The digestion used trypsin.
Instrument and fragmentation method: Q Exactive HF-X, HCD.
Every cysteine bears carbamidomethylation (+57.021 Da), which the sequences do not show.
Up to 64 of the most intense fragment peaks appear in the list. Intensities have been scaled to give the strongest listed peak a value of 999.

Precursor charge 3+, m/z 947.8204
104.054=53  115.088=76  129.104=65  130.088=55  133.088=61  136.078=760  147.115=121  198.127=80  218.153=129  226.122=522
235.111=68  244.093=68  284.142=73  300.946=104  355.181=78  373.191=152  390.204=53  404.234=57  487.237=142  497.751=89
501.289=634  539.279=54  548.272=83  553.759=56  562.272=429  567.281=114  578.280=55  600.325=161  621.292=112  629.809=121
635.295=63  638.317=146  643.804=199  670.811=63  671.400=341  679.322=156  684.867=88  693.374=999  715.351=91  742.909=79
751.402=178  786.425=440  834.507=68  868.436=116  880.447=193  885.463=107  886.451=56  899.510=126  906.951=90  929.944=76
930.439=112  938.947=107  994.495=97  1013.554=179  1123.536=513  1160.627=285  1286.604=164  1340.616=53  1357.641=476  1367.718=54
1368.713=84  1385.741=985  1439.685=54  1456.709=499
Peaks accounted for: 147.115 y(1), 218.153 y(2), 404.234 y(3), 501.289 y(4), 671.400 y(6), 786.425 y(7), 899.510 y(8), 1013.554 y(9), 1160.627 y(10), 1385.741 y(12), 693.374 y(12)++, 742.909 y(13)++, 567.281 b(5), 284.142 b(5)++, 638.317 b(6), 751.402 b(7), 880.447 b(8), 994.495 b(9), 497.751 b(9)++, 1123.536 b(10), 562.272 b(10)++, 1286.604 b(11), 643.804 b(11)++, 1357.641 b(12), 679.322 b(12)++, 1456.709 b(13), 129.104 y(1)-H2O, 130.088 y(1)-NH3, 1368.713 y(12)-NH3, 684.867 y(12)-NH3++, 621.292 b(6)-NH3, 553.759 b(10)-NH3++, 635.295 b(11)-NH3++, 1340.616 b(12)-NH3, 670.811 b(12)-NH3++, 1439.685 b(13)-NH3, 198.127 int. PQ-CO, 226.122 int. PQ, 235.111 int. YA, 355.181 int. PWA, 373.191 int. PQF, 487.237 int. PQFN, 600.325 int. PQFNL, 715.351 int. PQFNLN[Deamidated], 104.054 immonium M, 136.078 immonium Y
Interpretation: AMLNHALENEYAVPQFNLN[Deamidated]GLPWAK 0.99
Monoisotopic mass: 2840.3956 Da
Precursor error: +15.4 ppm
Matched intensity: 88%
Species: Brochothrix thermosphacta
Observed mass: 2840.439 Da
Order not shown by the fragments: A1-H5, P14-Q15, G20-L21